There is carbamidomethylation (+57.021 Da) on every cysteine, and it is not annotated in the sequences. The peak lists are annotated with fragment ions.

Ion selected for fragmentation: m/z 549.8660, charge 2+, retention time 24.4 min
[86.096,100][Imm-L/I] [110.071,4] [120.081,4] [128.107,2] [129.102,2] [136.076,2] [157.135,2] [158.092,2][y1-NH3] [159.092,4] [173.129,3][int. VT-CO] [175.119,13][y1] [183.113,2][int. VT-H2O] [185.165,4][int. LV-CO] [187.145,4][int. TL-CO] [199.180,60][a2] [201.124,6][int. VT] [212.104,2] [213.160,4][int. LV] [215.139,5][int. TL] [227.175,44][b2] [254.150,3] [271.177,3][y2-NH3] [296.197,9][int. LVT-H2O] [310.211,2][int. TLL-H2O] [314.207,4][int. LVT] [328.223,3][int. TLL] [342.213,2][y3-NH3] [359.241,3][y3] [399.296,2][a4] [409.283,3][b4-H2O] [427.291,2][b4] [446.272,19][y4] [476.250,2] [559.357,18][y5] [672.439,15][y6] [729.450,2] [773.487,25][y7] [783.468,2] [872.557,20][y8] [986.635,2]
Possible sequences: {"ILVTLLSALR": "almost certain, 99%"}
Formula: C51H95N13O13; Calculated monoisotopic mass: 1097.7172 Da; Matched intensity: 92%; Cleavages seen: 7 of 9; Observed mass: 1097.717 Da; Order taken from the database: A8-L9

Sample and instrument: enzyme=trypsin. Spectra were recorded on Q Exactive using HCD fragmentation.